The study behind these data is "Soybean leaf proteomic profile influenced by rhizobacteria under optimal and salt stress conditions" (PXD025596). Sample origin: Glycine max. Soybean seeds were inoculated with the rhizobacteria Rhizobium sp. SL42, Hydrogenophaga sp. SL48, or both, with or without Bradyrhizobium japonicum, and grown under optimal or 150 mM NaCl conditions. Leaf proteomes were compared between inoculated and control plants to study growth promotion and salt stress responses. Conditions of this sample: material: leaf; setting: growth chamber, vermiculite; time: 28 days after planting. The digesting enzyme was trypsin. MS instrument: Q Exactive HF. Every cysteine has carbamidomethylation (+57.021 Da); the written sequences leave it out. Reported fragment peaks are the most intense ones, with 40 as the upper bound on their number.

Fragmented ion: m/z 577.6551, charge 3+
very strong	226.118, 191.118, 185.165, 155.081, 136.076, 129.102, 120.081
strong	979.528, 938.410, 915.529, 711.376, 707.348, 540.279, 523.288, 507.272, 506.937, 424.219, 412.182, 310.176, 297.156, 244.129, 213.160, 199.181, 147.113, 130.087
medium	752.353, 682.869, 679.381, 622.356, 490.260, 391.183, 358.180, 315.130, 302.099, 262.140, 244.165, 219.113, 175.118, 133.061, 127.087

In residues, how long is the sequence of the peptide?
16 residues in total.

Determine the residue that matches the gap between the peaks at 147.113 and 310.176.
Spacing 163.063 -> tyrosine (Y), residue mass 163.063.

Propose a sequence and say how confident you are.
VIPGAADKPM(ox)IVVNYK (prob. 0.99)

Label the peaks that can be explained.
129.102 (y1-H2O+), 130.087 (y1-NH3+), 136.076 (Y immonium), 147.113 (y1+), 185.165 (a2+), 213.160 (b2+), 226.118 (int(PGA)), 297.156 (int(PGAA)), 310.176 (y2+), 315.130 (int(GAAD)), 358.180 (int(PM(ox)I)), 412.182 (int(PGAAD)), 424.219 (y3+), 506.937 (y14+++), 507.272 (y14+++ iso1), 523.288 (y4+), 540.279 (int(PGAADK)), 622.356 (y5+), 679.381 (y13-CH4SO++), 682.869 (y12++), 711.376 (y13++), 915.529 (y8-CH4SO+), 979.528 (y8+)